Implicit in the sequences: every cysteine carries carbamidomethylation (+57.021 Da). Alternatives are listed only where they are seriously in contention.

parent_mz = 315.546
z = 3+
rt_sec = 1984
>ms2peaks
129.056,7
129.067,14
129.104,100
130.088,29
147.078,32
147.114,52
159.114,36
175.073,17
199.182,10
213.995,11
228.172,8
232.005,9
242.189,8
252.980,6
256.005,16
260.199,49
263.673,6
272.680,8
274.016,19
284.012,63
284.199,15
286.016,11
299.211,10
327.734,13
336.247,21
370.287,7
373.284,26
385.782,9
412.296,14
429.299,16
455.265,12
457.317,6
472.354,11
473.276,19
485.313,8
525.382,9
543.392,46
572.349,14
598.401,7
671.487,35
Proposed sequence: SSVKAVILK
Match confidence: almost certain, 99%
PTMs: none | Formula: C43H81N11O12 | Monoisotopic mass: 943.6066 Da | Protein: Gasdermin-E (GSDME, O60443) | Position in protein: 464-472 | Taxon: Homo sapiens | Neutral mass: 943.616 Da | Residues whose order the peaks leave open: none
Marked peaks: [(129.10, "y1-H2O"), (130.09, "y1-NH3"), (147.08, "a2"), (147.11, "y1"), (175.07, "b2"), (228.17, "internal-VK"), (242.19, "y2-H2O"), (260.20, "y2"), (284.20, "internal-AVI"), (299.21, "internal-VKA"), (327.73, "y6-NH3(2+)"), (336.25, "y6(2+)"), (373.28, "y3"), (385.78, "y7(2+)"), (412.30, "internal-KAVI"), (429.30, "y8(2+)"), (455.27, "b5-H2O"), (472.35, "y4"), (473.28, "b5"), (543.39, "y5"), (572.35, "b6"), (671.49, "y6")]

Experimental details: Species: Homo sapiens. Proteolytic enzyme: trypsin. Fragmentation: HCD.